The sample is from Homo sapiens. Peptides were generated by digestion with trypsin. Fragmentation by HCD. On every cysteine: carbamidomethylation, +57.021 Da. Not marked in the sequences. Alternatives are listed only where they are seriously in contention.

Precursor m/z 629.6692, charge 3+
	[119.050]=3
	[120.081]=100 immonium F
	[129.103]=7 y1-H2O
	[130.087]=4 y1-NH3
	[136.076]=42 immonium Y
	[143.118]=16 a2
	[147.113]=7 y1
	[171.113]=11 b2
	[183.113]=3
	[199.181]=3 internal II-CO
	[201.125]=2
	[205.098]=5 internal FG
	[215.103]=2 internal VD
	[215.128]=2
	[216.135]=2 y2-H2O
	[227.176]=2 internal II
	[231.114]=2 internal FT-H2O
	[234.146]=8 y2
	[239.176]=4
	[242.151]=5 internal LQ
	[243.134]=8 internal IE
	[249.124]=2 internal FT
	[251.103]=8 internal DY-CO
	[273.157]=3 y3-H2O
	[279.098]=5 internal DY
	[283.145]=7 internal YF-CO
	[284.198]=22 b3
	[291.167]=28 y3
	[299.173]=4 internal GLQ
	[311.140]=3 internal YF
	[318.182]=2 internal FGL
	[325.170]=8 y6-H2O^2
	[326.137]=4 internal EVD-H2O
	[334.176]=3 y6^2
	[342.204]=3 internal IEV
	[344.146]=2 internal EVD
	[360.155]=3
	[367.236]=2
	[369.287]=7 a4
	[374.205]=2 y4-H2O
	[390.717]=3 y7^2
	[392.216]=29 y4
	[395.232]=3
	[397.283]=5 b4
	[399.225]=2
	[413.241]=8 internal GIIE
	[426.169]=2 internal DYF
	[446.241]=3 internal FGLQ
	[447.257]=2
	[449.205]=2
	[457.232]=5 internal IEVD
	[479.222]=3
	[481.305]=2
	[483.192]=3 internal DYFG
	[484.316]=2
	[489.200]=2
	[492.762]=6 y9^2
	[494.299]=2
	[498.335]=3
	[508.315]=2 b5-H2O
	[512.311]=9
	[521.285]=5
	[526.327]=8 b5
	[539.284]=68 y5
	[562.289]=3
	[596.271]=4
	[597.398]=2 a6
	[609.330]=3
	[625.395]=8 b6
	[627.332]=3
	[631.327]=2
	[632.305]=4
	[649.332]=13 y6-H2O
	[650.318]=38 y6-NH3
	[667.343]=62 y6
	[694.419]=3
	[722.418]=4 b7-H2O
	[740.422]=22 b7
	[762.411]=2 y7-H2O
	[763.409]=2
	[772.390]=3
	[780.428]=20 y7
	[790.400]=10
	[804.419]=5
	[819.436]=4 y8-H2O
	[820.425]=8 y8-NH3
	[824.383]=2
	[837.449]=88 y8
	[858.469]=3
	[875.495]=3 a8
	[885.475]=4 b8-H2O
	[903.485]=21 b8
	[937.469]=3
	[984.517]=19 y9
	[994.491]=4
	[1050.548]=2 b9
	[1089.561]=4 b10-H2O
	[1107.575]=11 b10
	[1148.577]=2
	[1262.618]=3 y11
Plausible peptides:
- LGIIEVDYFGLQFTGSK, secure, 99%
Modifications: none
Elemental formula: C89H135N19O26
Mass error: +1.7 ppm
Share of listed intensity explained: 88%
Cleavages seen: 15 of 16
Source protein: E3 ubiquitin-protein ligase MYLIP (MYLIP, Q8WY64)
Taxon: Homo sapiens
Precursor neutral mass: 1885.986 Da
Order not shown by the fragments: L1-G2